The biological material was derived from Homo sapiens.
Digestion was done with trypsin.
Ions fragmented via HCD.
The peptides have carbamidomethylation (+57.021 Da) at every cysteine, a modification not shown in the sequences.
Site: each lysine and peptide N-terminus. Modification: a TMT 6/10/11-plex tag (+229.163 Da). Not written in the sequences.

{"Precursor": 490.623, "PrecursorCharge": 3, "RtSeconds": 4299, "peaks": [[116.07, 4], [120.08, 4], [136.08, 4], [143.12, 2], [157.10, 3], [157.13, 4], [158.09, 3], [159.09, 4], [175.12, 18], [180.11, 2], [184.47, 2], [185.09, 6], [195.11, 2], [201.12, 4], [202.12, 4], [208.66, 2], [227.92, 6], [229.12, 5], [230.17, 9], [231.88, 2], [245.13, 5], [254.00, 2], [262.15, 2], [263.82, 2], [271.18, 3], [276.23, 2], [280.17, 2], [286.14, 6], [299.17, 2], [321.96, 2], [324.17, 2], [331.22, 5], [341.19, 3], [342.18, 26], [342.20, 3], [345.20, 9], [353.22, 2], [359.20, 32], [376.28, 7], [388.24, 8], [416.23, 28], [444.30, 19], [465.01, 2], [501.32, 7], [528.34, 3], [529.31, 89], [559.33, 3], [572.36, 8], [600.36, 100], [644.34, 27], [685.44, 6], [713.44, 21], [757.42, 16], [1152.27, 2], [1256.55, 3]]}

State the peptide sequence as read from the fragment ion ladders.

With a charge of 3+, the precursor at m/z 490.623 amounts to 1468.847 Da as a neutral molecule.

y series, read from the C-terminus, beginning at water plus a proton (19.018):
y1 175.12: +156.10 = R
y2 262.15: +87.03 = S
y3 359.20: +97.05 = P
y ion 644.34: +285.14 = a gap that may be E + R, or V + W (this step gives no order)
y ion 757.42: +113.08 = L/I
Last y ion to MH+: 712.43 = a gap, left open

Stepping through the b ions from the N-terminus, beginning from a proton (1.007):
b1 345.20: +344.19 = D with the terminal +229.16
b2 416.23: +71.03 = A
b3 529.31: +113.08 = L/I
b4 600.36: +71.05 = A
b5 713.44: +113.08 = L/I

Together the steps give DALALL(285.14 Da)PSR, with each open stretch written as its mass. L = Leu or Ile.

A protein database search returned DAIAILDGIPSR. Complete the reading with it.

The gap of 285.14 is DGI, calculated 285.132.
Peptide mass: 1468.845 Da (calculated).

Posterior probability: 99%
Fragment assignments: {"157.10": "internal PS-CO", "158.09": "y1-NH3", "175.12": "y1", "180.11": "y3++", "185.09": "internal PS", "201.12": "internal LD-CO", "229.12": "internal LD", "230.17": "cleaved tag", "245.13": "y2-NH3", "262.15": "y2", "286.14": "internal LDG", "341.19": "y3-H2O", "342.18": "y3-NH3", "342.20": "internal ILD", "345.20": "b1", "359.20": "y3", "388.24": "a2", "416.23": "b2", "501.32": "a3", "529.31": "b3", "572.36": "a4", "600.36": "b4", "644.34": "y6", "685.44": "a5", "713.44": "b5", "757.42": "y7"}